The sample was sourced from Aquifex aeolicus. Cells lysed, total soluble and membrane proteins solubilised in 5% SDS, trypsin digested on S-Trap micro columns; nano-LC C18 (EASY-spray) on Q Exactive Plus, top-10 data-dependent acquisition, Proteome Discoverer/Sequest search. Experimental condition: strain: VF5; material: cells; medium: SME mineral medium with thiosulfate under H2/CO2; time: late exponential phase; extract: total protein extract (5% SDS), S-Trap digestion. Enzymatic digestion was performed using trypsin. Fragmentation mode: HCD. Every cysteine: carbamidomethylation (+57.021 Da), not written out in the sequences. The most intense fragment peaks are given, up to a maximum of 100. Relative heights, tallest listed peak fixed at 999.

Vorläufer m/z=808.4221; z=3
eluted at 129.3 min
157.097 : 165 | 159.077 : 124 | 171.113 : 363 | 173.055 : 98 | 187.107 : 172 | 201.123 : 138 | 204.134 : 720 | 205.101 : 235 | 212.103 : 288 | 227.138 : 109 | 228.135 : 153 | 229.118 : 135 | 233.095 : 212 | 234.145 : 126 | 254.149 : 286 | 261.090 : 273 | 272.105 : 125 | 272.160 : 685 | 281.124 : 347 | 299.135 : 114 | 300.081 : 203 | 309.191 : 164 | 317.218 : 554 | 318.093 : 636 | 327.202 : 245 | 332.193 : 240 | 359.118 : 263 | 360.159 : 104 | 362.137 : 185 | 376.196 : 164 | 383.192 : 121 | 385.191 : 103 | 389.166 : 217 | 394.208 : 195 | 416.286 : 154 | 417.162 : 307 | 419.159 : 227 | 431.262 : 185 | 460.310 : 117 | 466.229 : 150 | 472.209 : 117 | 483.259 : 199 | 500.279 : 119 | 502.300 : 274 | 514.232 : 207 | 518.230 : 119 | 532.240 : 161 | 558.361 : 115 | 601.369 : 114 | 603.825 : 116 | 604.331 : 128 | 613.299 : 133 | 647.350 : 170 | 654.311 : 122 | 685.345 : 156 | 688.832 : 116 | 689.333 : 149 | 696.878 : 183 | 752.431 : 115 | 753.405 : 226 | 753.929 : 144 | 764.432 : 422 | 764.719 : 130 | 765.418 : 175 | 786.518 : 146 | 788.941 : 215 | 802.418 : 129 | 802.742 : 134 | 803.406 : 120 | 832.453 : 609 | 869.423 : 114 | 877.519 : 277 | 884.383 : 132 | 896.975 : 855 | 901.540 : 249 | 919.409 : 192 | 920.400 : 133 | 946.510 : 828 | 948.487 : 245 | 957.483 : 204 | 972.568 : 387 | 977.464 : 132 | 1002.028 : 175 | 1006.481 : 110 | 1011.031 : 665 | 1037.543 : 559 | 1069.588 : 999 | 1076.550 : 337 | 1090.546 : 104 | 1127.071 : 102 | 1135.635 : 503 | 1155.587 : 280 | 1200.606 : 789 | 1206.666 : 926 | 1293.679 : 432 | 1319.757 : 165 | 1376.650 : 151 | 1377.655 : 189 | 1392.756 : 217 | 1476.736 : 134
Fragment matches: int(GT) 159.077 | b2 171.113 | y2-NH3 187.107 | int(EV-CO) 201.123 | y2 204.134 | int(TM-CO) 205.101 | int(EV) 229.118 | int(TM) 233.095 | b3-H2O 254.149 | int(ME) 261.090 | b3 272.160 | y3 317.218 | int(MEV) 360.159 | int(TME) 362.137 | int(PDVA) 383.192 | b4-H2O 385.191 | y4 416.286 | int(GTME) 419.159 | b5-H2O 514.232 | b5 532.240 | y6 558.361 | y12++ 603.825 | y12++ isotope 604.331 | b6-H2O 613.299 | y14++ 696.878 | y16++ 788.941 | precursor-H2O+++ 802.418 | precursor-NH3+++ 802.742 | y17++ 832.453 | y18++ 896.975 | y19++ 946.510 | y20-H2O++ 1002.028 | y20++ 1011.031 | y11 1069.588 | y21++ 1076.550 | y22++ 1127.071 | y23++ 1155.587 | y13 1293.679 | y14 1392.756
Leading candidate: IGTMEVESALVSHPDVAEAAVIGK - very high
Calculated monoisotopic mass: 2422.2414 Da
Bonds covered: 16 of 23
From protein: Acetyl-coenzyme A synthetase c-terminal (acs', O67871)
Location: 31-54
Neutral mass: 2422.244 Da